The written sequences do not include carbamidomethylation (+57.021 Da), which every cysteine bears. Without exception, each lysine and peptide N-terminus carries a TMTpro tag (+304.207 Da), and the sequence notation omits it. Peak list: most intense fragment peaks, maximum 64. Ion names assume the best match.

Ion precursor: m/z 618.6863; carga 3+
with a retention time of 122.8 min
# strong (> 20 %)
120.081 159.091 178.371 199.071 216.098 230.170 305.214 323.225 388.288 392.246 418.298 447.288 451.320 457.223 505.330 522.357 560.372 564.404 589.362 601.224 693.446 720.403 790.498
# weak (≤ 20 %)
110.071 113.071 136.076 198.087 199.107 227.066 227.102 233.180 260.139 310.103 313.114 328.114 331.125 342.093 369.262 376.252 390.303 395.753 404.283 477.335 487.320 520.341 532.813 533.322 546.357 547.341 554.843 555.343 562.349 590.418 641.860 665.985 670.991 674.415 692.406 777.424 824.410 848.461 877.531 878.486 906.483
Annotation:
451.320: y1 +K
564.404: y2 +L
693.446: y3 +E
790.498: y4 +P
395.753: y4^2+
877.531: y5 +S
418.298: b1 +I
589.362: b3 +GN
720.403: b4 +M
906.483: b5 +W
390.303: a1
692.406: a4
878.486: a5
159.091: imm(W)
305.214: intact tag
Leading candidate: IGNMWASPELK, 0.99
Modified residues: only the fixed ones
Elemental formula: C72[13C]14H138N16[15N]4O22S
Calculated mass: 1853.0366 Da
Mass error: +0.2 ppm
Matched intensity: 38%
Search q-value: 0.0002
Source protein: Protein transport protein Sec16A (Sec16a, E9QAT4)
Location: 305-315
Species: Mus musculus
Observed mass: 1853.037 Da
Order not fixed by the main ion series: G2-N3

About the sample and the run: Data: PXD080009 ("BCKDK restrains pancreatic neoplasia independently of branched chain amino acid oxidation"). The sample analysed here came from Mus musculus. Mouse pancreas tissue from a KRAS G12D PanIN model was analysed to study the role of BCKDK and BCKDH complex loss in pancreatic neoplasia. Phosphopeptides were enriched and quantified with TMT 16-plex labelling. Experimental condition: material: pancreas tissue; extract: phosphopeptide enrichment (Fe-NTA). The proteins were cleaved with trypsin. Acquisition details: instrument Orbitrap Fusion Lumos, fragmentation HCD.